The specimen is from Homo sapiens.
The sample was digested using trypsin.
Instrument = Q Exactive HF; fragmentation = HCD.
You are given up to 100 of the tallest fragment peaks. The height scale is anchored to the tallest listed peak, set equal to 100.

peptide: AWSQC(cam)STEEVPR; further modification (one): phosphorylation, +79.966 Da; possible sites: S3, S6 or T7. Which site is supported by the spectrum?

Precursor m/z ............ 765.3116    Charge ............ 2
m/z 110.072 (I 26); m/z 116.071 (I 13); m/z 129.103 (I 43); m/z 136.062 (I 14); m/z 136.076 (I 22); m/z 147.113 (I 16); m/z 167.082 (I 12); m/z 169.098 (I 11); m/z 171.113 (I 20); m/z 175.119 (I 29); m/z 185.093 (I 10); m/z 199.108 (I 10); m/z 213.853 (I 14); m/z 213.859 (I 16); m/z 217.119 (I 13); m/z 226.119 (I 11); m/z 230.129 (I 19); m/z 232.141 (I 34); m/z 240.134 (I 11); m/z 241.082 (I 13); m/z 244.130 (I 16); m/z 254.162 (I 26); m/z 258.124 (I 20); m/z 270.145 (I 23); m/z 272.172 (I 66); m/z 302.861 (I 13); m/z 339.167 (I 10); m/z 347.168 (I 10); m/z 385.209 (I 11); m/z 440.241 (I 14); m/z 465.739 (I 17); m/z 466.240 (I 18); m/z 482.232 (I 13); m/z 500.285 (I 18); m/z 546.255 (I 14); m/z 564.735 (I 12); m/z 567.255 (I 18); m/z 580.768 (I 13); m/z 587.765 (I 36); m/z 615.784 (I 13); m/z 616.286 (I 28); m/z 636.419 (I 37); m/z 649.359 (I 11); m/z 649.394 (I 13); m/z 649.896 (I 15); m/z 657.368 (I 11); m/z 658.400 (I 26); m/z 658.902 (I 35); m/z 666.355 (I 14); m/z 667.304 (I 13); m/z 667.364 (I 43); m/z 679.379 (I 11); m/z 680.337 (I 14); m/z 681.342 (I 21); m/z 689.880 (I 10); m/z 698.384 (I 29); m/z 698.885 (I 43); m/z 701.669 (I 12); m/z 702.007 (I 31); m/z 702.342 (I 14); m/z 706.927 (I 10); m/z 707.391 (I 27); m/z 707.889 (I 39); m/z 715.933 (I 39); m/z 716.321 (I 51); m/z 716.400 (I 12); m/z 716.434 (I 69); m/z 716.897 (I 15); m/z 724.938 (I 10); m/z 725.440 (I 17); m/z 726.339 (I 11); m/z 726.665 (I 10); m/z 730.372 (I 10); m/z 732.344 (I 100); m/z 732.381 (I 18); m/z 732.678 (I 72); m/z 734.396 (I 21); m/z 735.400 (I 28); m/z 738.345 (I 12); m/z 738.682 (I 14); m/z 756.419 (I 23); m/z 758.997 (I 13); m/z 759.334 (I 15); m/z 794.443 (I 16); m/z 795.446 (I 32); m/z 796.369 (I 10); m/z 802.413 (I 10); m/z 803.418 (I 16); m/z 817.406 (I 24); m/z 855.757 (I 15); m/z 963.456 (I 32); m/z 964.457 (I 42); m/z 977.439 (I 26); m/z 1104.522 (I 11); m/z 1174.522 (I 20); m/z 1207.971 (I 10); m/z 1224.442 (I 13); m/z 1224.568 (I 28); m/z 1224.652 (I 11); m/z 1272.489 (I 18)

S3, not S6, is consistent with y7 at 817.406 and y8 at 977.439. The ion evidence from y6 at 730.372, y7 at 817.406 and y8 at 977.439 matches a modified S3 and not a modification on T7. With the modification at S3, the peptide reads AWS(ph)QC(cam)STEEVPR.

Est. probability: 99%
Explained peaks:
ion	m/z
y2	272.172
prec-H3PO4++	716.321
y10-H3PO4++	587.765
y1	175.119
y2-H2O	254.162
y8	977.439
y7	817.406
b2	258.124
y10-H3PO4	1174.522
a2	230.129
y10	1272.489
y4	500.285
y6	730.372